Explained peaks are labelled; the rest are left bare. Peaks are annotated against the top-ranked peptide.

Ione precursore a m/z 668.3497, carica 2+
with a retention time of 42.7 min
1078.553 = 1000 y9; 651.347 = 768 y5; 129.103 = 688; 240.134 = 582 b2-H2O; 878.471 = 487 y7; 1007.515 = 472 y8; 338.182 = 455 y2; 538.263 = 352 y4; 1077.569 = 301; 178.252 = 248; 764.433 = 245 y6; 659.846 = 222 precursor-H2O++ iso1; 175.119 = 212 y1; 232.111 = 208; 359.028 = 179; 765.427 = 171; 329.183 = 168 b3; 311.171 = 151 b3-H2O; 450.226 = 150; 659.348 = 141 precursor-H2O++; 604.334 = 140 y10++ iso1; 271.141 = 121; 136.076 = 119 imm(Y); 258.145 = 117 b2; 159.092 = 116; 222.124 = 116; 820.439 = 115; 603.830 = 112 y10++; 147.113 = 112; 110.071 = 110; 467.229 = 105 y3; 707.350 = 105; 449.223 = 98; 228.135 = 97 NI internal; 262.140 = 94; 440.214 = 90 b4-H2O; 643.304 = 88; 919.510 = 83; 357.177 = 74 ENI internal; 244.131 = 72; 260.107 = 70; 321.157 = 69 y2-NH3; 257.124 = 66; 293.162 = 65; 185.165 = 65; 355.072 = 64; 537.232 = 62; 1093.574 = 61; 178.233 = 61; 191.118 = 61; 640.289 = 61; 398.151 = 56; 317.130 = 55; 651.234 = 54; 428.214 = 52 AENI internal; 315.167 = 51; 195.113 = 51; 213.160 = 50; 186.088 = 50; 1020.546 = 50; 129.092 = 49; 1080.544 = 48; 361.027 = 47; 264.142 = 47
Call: EKAENILAEYR
Probability correct: 99%
Runners-up: nothing close
Modified residues: none | Chemical formula: C58H94N16O20 | Calculated monoisotopic mass: 1334.6830 Da | Mass error: +1.4 ppm | Bond coverage: 10 of 10 | Measured neutral mass: 1334.685 Da

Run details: Species of origin: Moorella thermoacetica ATCC 39073. Sample conditions: strain: ATCC 39073. enzyme=trypsin. Spectra were recorded on Orbitrap Fusion Lumos using HCD fragmentation.